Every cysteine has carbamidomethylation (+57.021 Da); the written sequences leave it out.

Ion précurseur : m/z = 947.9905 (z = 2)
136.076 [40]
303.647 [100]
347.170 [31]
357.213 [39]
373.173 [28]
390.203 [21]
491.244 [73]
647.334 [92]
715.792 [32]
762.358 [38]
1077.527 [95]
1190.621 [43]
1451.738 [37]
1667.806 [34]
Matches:
1) VKESGGFITTIDGVTQDK (prob. 99%)
Formula: C82H135N21O30 | Calculated monoisotopic mass: 1893.9684 Da | Precursor mass error: -1.0 ppm | Explained intensity: 71% | Bonds covered: 9 of 17 | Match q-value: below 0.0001 | Source protein: DUF4430 domain-containing protein (IGS65_004505, A0AAX1K5N0) | Position in protein: 71-88 | Taxon: Streptococcus mutans
Ions assigned:
- b3, 357.213
- y3-NH3, 373.173
- y3, 390.203
- y4, 491.244
- y6, 647.334
- y7, 762.358
- y10, 1077.527
- y11, 1190.621
- y14, 1451.738
- y16, 1667.806

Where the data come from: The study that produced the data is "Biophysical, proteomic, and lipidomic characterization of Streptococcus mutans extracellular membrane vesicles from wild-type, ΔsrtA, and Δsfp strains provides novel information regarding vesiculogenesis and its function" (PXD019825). The sample analysed here came from Streptococcus mutans serotype C. Recorded for this sample: material: cytoplasmic membrane; medium: Terleckyj defined medium; genotype: srtA deletion. Digestion enzyme: trypsin. Acquisition was done on Q Exactive HF.